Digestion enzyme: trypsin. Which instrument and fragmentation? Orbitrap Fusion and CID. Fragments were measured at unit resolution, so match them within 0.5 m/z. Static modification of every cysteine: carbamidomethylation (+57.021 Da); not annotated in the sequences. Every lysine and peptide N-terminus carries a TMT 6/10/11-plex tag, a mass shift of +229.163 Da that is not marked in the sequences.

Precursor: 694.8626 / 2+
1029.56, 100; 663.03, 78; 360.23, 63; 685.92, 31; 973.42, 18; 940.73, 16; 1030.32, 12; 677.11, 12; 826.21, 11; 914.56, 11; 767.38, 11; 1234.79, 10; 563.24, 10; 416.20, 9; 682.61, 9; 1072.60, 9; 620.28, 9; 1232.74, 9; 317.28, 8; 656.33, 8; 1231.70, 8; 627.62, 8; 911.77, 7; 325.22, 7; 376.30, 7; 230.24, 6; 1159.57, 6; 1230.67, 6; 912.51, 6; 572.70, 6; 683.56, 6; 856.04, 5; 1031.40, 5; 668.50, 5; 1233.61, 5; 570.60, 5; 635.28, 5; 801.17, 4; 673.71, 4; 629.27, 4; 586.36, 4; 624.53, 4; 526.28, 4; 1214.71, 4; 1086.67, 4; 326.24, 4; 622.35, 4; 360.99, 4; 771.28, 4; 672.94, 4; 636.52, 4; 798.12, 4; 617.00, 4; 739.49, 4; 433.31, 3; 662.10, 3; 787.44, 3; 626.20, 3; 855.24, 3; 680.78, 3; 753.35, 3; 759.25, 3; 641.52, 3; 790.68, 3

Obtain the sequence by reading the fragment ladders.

A precursor at m/z 694.8626 with charge 2+ means a neutral mass of 1387.711 Da.

Reading the y ions from the C-terminus, with water plus a proton (19.018) as the start:
y(n) 360.23: +341.21 = a gap of unknown composition
y(n) 622.35: +262.12 = a gap (could be D + F, or D + M(+15.99), or M + M, or V + Y, in either order)
y(n) 826.21: +203.86 = a gap (could be F + G, or G + M(+15.99), in either order)
y(n) 973.42: +147.21 = F
y(n) 1072.60: +99.18 = V
MH+ minus the last y ion: 316.12 = S with the terminal +229.16

b series, N-terminal end first, starting from the mass of a proton (1.007):
b1 317.28: +316.27 = S with the terminal +229.16
b2 416.20: +98.92 = V
b3 563.24: +147.04 = F
b4 620.28: +57.04 = G
b5 767.38: +147.10 = F
b6 914.56: +147.18 = F
b7 1029.56: +115.00 = D
b8 1086.67: +57.11 = G
b9 1214.71: +128.04 = Q
From the final b ion to the full peptide (MH+, water subtracted): 156.00 = R

This spectrum was matched to SVFGFFDGQR, which has a computed mass of 1387.709 Da.

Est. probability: 0.99
Assignments: 360.23 (y3), 622.35 (y5), 826.21 (y7), 973.42 (y8), 1072.60 (y9), 317.28 (b1), 416.20 (b2), 563.24 (b3), 620.28 (b4), 767.38 (b5), 914.56 (b6), 1029.56 (b7), 1086.67 (b8), 1214.71 (b9), 739.49 (a5), 685.92 (parent-H2O++)